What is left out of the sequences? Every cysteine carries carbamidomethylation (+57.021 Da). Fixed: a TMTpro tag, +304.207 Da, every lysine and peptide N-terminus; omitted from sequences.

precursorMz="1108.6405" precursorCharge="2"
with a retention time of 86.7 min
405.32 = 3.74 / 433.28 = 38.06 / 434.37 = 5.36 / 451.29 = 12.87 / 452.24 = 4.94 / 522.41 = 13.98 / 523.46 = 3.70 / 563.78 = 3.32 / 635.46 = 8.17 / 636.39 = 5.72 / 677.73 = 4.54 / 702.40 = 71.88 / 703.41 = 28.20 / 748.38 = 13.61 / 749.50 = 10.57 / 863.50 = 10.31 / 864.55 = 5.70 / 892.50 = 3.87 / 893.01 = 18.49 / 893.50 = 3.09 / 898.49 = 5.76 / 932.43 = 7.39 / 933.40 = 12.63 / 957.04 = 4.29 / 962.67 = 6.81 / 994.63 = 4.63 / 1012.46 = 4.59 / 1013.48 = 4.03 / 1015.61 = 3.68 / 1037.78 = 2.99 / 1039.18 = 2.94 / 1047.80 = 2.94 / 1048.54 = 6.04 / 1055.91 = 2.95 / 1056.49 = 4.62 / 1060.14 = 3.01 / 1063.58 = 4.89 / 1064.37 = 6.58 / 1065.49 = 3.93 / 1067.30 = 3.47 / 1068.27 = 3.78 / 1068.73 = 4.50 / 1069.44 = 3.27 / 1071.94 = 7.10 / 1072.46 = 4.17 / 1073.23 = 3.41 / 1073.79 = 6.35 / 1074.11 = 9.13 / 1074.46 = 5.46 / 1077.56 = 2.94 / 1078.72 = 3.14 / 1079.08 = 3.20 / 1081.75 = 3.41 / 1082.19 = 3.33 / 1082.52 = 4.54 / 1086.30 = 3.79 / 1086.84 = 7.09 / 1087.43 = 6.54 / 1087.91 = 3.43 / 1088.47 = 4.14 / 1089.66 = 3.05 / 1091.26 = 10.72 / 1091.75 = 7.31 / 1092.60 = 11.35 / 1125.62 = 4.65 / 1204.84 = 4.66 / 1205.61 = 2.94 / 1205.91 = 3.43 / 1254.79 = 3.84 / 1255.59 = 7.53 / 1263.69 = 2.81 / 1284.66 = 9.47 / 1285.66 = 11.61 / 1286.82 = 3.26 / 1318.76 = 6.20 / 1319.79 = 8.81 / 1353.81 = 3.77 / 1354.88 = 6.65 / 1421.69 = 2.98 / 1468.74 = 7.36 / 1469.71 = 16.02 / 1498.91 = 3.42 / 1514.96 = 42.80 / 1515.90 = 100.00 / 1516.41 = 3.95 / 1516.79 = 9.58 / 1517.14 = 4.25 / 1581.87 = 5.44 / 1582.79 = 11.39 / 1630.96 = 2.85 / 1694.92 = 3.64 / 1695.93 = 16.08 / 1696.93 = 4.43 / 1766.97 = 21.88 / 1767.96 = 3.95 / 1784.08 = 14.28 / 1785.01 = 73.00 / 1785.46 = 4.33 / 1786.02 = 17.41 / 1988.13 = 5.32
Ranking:
1. QPGDPVNLEVDIIAK (99%)
Formula: C87[13C]14H168N20[15N]4O30 | Calculated monoisotopic mass: 2215.2709 Da | Precursor mass error: -2.0 ppm | Observed mass: 2215.266 Da | Stretches of unproven order: P2-D4, P5-V6
Marked peaks:
- 405.32: a1
- 433.28: b1
- 451.29: y1
- 452.24: y1 iso1
- 522.41: y2
- 523.46: y2 iso1
- 635.46: y3
- 702.40: b4
- 703.41: b4 iso1
- 748.38: y4
- 863.50: y5
- 864.55: y5 iso1
- 898.49: b6
- 962.67: y6
- 994.63: b7-H2O
- 1012.46: b7
- 1073.79: y7-H2O
- 1091.75: y7
- 1125.62: b8
- 1204.84: y8
- 1254.79: b9
- 1318.76: y9
- 1353.81: b10
- 1468.74: b11
- 1514.96: y11
- 1581.87: b12
- 1694.92: b13
- 1766.97: y14-NH3
- 1767.96: y14-NH3 iso1
- 1784.08: y14

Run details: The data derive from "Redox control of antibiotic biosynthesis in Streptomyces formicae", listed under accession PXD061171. The sample was obtained from Streptomyces formicae. Sample conditions: material: whole-cell biomass; medium: SFM agar; time: 5 days growth. Proteins were cut into peptides with trypsin. Instrument: Orbitrap Eclipse (fragmentation by CID). The fragment scans are low resolution (about ±0.5 m/z).